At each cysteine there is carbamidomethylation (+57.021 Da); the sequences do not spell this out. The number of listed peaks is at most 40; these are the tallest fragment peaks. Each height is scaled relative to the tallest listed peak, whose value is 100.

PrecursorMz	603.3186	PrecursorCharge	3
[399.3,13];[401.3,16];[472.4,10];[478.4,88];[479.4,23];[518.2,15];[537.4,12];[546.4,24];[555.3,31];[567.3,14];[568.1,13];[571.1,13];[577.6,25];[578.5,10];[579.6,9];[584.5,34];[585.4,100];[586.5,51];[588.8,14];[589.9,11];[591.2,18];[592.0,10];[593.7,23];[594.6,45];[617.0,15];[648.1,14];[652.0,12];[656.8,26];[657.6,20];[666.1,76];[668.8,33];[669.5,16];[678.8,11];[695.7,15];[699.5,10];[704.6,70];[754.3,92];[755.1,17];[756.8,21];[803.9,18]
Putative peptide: DSVVALNGPSW[Trp->Kynurenin]TVVFGR
Est. probability: 85%
Mods: oxidation to kynurenine on W11
Calculated mass: 1806.9264 Da
Error: +4.2 ppm
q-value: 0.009
Observed mass: 1806.934 Da
Stretches of unproven order: D1-V3, G8-T12, V14-R17
Peak identities:
478.4,y4
577.6,y5
555.3,y10^2+
668.8,y12^2+
704.6,y13^2+
754.3,y14^2+
401.3,b4
472.4,b5
585.4,b6
699.5,b7
666.1,b13^2+
479.4,y4 isotope
578.5,y5 isotope
586.5,b6 isotope

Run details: Sample source (organism): Selaginella moellendorffii. Experimental condition: run type: fraction series; material: green tissue; extract: native protein extract, size exclusion chromatography; fraction: SEC fraction 33. Digestion: trypsin. Tandem mass spectra were obtained on Orbitrap Fusion Lumos. Fragment tolerance: 0.5 m/z.